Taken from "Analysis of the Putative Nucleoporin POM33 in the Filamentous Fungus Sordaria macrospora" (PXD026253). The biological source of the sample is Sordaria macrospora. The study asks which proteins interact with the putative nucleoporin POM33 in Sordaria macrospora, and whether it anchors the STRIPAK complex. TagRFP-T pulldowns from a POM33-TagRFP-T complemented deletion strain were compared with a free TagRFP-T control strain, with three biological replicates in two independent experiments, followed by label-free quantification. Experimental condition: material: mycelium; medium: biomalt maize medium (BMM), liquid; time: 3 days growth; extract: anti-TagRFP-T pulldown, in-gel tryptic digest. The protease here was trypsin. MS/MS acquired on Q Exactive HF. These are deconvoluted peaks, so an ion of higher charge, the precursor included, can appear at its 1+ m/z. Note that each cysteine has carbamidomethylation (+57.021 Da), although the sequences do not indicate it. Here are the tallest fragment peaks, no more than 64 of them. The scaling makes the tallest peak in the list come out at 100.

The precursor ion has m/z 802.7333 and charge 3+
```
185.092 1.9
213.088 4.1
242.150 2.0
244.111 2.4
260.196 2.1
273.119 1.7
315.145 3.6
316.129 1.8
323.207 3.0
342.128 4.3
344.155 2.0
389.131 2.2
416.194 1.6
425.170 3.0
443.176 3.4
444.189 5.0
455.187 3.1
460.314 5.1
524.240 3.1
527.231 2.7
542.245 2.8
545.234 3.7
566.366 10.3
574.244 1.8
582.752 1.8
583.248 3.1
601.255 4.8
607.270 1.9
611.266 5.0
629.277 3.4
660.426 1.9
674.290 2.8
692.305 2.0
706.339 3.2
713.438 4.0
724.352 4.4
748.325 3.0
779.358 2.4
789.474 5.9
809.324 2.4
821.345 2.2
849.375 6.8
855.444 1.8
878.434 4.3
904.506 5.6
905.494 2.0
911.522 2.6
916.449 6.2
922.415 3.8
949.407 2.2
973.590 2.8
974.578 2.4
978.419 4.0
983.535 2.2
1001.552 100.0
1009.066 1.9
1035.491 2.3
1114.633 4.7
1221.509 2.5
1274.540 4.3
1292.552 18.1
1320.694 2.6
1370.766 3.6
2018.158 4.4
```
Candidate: AGWETFEQTGNALPDETVSILK
P(correct): 0.99
Next best: none close
Mods: none
Monoisotopic mass: 2405.1751 Da
Error: +1.2 ppm
Matched intensity: 63%
Bond coverage: 14 of 21
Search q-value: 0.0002
Protein's organism: Sordaria macrospora
Order not shown by the fragments: A1-W3, T9-N11, T17-V18, S19-I20, L21-K22
Assigned peaks:
```
185.092 1.9 (internal PD-CO)
213.088 4.1 (internal PD)
242.150 2.0 (?)
244.111 2.4 (?)
260.196 2.1 (y2)
273.119 1.7 (internal TGN)
315.145 3.6 (b3)
316.129 1.8 (internal WE)
323.207 3.0 (?)
342.128 4.3 (internal PDE)
344.155 2.0 (internal TGNA)
389.131 2.2 (?)
416.194 1.6 (a4)
425.170 3.0 (?)
443.176 3.4 (internal PDET)
444.189 5.0 (b4)
455.187 3.1 (?)
460.314 5.1 (y4)
524.240 3.1 (?)
527.231 2.7 (b5-H2O)
542.245 2.8 (internal PDETV)
545.234 3.7 (b5)
566.366 10.3 (?)
574.244 1.8 (?)
582.752 1.8 (?)
583.248 3.1 (?)
601.255 4.8 (?)
607.270 1.9 (?)
611.266 5.0 (?)
629.277 3.4 (internal PDETVS)
660.426 1.9 (y6)
674.290 2.8 (b6-H2O)
692.305 2.0 (b6)
706.339 3.2 (?)
713.438 4.0 (?)
724.352 4.4 (?)
748.325 3.0 (?)
779.358 2.4 (?)
789.474 5.9 (y7)
809.324 2.4 (?)
821.345 2.2 (b7)
849.375 6.8 (?)
855.444 1.8 (?)
878.434 4.3 (?)
904.506 5.6 (y8)
905.494 2.0 (?)
911.522 2.6 (?)
916.449 6.2 (?)
922.415 3.8 (?)
949.407 2.2 (b8)
973.590 2.8 (?)
974.578 2.4 (?)
978.419 4.0 (?)
983.535 2.2 (y9-H2O)
1001.552 100.0 (y9)
1009.066 1.9 (?)
1035.491 2.3 (?)
1114.633 4.7 (y10)
1221.509 2.5 (b11)
1274.540 4.3 (b12-H2O)
1292.552 18.1 (b12)
1320.694 2.6 (?)
1370.766 3.6 (?)
2018.158 4.4 (?)
```